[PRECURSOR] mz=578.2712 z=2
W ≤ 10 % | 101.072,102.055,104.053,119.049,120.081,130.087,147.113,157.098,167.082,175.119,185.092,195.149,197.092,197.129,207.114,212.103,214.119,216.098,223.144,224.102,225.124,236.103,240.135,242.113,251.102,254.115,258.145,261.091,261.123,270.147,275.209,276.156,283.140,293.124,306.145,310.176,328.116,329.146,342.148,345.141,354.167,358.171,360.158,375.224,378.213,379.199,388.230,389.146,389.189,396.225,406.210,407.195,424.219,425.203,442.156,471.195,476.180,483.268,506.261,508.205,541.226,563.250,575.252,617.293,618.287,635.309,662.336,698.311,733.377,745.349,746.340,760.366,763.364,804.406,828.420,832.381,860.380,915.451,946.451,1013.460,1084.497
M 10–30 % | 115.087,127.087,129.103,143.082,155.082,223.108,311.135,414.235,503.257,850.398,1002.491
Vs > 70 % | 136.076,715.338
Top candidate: AAYSQEMVEK
Confidence: secure
Chemical formula: C49H78N12O18S | Explained intensity: 44% | Backbone bonds with an ion: 9 of 9 | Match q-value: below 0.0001 | Protein's organism: Drosophila melanogaster | Neutral mass: 1154.528 Da
Peak identities: {"101.072": "imm. Q", "102.055": "imm. E", "104.053": "imm. M", "115.087": "a(2)", "129.103": "y(1)-H2O", "130.087": "y(1)-NH3", "136.076": "imm. Y", "143.082": "b(2)", "147.113": "y(1)", "258.145": "y(2)-H2O", "276.156": "y(2)", "306.145": "b(3)", "342.148": "internal-EMV-H2O", "345.141": "internal-SQE", "360.158": "internal-EMV", "375.224": "y(3)", "476.180": "internal-SQEM", "506.261": "y(4)", "508.205": "internal-YSQE", "617.293": "y(5)-H2O", "618.287": "y(5)-NH3", "635.309": "y(5)", "745.349": "y(6)-H2O", "746.340": "y(6)-NH3", "763.364": "y(6)", "832.381": "y(7)-H2O", "850.398": "y(7)", "1013.460": "y(8)", "1084.497": "y(9)"}

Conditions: Sample organism: Drosophila melanogaster. The protein sample was treated with trypsin for digestion. Instrument = Q Exactive; fragmentation = HCD.